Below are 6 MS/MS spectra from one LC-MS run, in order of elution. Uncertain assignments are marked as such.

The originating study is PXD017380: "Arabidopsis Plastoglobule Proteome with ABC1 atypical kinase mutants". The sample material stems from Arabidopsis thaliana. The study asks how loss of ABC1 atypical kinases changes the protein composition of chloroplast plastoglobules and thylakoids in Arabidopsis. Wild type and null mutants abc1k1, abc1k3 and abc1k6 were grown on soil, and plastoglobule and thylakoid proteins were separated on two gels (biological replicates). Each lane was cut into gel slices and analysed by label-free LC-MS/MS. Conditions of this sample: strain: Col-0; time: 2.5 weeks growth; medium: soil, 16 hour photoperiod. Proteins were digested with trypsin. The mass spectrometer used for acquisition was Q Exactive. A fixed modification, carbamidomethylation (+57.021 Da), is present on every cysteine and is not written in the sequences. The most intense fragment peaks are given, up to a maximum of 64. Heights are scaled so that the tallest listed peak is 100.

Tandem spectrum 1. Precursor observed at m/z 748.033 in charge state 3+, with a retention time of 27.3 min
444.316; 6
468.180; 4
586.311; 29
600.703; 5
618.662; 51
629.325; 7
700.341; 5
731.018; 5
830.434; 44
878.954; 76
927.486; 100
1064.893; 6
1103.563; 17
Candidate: GESDPPPSSSGSGGDDKQIALLK (toss-up)
Labelled peaks: y19++ = 927.486; y18++ = 878.954; y17++ = 830.434; y4 = 444.316; b5-H2O = 468.180

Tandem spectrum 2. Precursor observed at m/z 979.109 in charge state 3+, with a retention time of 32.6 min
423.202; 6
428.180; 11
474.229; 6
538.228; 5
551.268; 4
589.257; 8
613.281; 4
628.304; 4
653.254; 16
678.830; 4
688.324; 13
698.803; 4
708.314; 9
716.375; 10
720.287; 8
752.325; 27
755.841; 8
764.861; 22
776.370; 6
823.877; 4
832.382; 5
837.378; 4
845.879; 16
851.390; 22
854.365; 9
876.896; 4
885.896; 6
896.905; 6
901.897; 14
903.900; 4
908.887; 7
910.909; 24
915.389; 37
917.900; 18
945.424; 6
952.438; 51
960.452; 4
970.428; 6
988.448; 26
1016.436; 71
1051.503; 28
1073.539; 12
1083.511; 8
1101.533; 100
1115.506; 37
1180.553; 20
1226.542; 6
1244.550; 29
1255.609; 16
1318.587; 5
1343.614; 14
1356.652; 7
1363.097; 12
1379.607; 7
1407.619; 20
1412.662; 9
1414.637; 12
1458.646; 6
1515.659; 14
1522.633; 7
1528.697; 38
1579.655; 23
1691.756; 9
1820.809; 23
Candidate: none found

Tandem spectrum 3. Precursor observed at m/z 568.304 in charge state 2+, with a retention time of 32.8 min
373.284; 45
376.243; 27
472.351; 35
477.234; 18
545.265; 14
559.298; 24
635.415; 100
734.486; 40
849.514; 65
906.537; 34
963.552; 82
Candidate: GDGGS(fo)VYVLIK (very likely)
Labelled peaks: y5 = 635.415; y9 = 963.552; y7 = 849.514; y3 = 373.284; y6 = 734.486; y4 = 472.351; y8 = 906.537; precursor-H2O++ = 559.298; S(fo)VYV internal = 477.234

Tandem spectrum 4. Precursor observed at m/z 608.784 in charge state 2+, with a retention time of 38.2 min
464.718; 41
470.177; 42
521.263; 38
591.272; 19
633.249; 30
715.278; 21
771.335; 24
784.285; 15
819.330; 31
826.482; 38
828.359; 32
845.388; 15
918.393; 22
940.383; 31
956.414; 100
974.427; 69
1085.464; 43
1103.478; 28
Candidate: unidentified

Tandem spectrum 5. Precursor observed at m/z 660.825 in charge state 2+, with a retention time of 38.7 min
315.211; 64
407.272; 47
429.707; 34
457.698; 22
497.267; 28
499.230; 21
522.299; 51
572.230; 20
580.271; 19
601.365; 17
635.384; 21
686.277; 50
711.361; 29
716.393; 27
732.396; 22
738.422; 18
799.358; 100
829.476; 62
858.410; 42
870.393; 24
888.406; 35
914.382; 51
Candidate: SVFVDNIDFLK plus an aluminium ion in place of three protons (+23.958 Da), site not determined (very likely)
Labelled peaks: b7 = 799.358; y4 = 522.299; b8 = 914.382; b6 = 686.277; y3 = 407.272; y7 = 888.406; y7-H2O = 870.393; y6-NH3 = 732.396; y5 = 635.384; b5 = 572.230

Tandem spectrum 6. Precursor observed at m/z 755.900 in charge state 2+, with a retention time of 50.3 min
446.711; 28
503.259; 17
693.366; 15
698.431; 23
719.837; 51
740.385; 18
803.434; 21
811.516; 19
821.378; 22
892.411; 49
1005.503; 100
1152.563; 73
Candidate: NPTPAPNEALFLLN (likely)
Labelled peaks: b10 = 1005.503; b11 = 1152.563; b9 = 892.411; b8 = 821.378